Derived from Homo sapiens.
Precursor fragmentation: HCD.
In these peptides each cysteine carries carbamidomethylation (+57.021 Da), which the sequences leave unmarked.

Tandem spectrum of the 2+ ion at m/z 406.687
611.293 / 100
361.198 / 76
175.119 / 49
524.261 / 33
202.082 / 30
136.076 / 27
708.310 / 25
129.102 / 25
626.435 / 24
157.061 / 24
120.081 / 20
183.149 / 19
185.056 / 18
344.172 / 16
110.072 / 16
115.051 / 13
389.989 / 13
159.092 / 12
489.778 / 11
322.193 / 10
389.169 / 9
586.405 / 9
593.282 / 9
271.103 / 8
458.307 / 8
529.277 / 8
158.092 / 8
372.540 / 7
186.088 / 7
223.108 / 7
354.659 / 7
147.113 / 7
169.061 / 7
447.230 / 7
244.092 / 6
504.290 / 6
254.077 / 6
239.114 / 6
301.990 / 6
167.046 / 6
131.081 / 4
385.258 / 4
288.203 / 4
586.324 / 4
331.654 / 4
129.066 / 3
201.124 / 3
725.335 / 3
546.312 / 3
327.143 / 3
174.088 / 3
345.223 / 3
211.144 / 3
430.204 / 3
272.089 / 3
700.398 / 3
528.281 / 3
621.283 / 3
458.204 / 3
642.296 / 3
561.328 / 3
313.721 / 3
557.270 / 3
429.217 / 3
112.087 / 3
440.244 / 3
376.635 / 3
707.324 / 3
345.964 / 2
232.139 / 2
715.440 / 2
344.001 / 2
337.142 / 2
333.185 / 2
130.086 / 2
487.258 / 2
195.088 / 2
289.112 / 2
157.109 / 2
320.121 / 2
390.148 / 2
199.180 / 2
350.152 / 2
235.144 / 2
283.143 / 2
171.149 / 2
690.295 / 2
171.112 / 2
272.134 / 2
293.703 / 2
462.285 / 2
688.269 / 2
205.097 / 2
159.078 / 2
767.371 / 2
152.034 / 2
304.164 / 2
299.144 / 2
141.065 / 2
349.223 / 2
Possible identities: {"SNSYWR": "very strong, 98%"}
Modifications: none | Monoisotopic mass: 811.3613 Da | Explained intensity: 51% | Bond coverage: 5 of 5 | Measured neutral mass: 811.359 Da | Order not fixed by the main ion series: none
Labelled peaks: 175.119 y1 | 361.198 y2 | 524.261 y3 | 611.293 y4 | 725.335 y5 | 202.082 b2 | 289.112 b3 | 157.109 y1-H2O | 158.092 y1-NH3 | 344.172 y2-NH3 | 593.282 y4-H2O | 707.324 y5-H2O | 708.310 y5-NH3 | 354.659 y5-NH3^2 | 185.056 b2-NH3 | 271.103 b3-H2O | 272.089 b3-NH3 | 174.088 a2 | 350.152 internal-YW | 112.087 Imm-R-NH3 | 136.076 Imm-Y | 159.092 Imm-W